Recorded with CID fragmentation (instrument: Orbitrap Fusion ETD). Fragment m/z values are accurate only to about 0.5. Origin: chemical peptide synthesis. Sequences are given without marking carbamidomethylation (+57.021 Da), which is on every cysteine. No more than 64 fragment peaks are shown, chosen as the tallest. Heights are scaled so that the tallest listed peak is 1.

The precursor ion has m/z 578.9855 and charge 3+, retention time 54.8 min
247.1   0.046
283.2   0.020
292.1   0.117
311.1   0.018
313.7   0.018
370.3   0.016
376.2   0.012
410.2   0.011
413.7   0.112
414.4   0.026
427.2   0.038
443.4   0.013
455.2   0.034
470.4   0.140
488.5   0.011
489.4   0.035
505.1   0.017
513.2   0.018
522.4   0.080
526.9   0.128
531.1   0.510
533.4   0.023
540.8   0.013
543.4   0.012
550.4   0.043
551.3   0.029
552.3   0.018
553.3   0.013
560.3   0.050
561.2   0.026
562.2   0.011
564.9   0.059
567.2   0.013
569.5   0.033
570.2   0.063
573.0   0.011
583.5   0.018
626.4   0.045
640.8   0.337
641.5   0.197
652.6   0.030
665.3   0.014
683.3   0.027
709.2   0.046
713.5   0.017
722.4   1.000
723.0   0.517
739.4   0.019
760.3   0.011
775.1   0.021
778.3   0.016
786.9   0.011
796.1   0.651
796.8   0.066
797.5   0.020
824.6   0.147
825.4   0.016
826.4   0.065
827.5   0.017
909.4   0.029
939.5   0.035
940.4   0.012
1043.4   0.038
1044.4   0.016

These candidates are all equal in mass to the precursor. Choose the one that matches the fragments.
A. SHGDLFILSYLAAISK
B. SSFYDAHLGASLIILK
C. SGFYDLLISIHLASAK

C, peptide SGFYDLLISIHLASAK.

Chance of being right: 0.99
Fragment assignments: 292.1 b3, 413.7 y8++, 427.2 a4, 470.4 y9++, 489.4 y5, 526.9 y10++, 531.1 y14+++, 570.2 b5, 626.4 y6, 640.8 y12++, 683.3 b6, 722.4 y13++, 796.1 y14++, 824.6 y15++, 826.4 y8, 827.5 y8 isotope, 909.4 b8, 939.5 y9, 940.4 y9 isotope